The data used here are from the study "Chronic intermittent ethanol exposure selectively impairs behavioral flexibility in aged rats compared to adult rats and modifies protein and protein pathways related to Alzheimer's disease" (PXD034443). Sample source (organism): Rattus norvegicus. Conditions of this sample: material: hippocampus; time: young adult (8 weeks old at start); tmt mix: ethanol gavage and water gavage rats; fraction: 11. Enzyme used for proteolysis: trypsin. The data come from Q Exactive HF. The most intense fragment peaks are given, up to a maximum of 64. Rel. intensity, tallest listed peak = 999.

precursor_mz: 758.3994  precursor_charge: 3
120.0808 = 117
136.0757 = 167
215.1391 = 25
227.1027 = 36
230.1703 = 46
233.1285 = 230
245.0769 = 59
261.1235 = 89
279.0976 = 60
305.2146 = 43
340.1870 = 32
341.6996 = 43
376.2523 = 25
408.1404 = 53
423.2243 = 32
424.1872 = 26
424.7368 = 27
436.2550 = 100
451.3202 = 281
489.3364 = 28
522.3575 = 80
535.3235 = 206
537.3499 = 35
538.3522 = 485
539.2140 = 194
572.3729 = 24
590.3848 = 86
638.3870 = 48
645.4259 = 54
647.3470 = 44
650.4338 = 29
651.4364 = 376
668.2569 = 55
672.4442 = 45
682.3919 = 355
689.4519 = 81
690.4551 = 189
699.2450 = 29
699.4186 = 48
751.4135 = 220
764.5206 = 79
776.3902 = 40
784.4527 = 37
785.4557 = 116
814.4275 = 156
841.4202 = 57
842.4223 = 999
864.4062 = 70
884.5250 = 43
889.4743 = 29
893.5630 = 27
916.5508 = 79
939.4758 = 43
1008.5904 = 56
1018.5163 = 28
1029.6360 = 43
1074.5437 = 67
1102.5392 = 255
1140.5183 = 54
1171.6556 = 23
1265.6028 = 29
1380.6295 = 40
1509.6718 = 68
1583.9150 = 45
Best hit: (+304.21)-MVFC(+57.02)PYYDEILSK(+304.21)
P(correct): 99%
Not ruled out: nothing close
Modifications: a TMTpro tag on the N-terminus, carbamidomethylation on C4 and a TMTpro tag on K13
Chemical formula: C93[13C]14H163N17[15N]4O28S2
Precursor error: -0.2 ppm
Share of listed intensity explained: 71%
Cleavages seen: 12 of 12
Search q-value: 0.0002
Source protein: Similar to RIKEN cDNA C130096D04 gene (Predicted) (Tcp11l1, A6HNU7)
Residues: 492-504
Organism: Rattus norvegicus
Ions assigned: Imm-F 120.0808, Imm-Y 136.0757, internal PY-CO 233.1285, internal DE 245.0769, internal PY 261.1235, internal YD 279.0976, tag ion 305.2146, internal YDE 408.1404, internal PYY 424.1872, b1+ 436.2550, y1+ 451.3202, b2+ 535.3235, y2+ 538.3522, internal PYYD 539.2140, y3+ 651.4364, internal PYYDE 668.2569, b3+ 682.3919, y4+ 764.5206, a4+ 814.4275, b4+ 842.4223, y5+ 893.5630, b5+ 939.4758, y6+ 1008.5904, a6+ 1074.5437, b6+ 1102.5392, y7+ 1171.6556, b7+ 1265.6028, b8+ 1380.6295, b9+ 1509.6718
Probably mixed in: (+304.21)-WDEEFEIELEGSQSLR (3+, m/z 757.71): y6+ 647.3470, y7+ 776.3902, b4+ 864.4062, y8+ 889.4743, y9+ 1018.5163, b6+ 1140.5183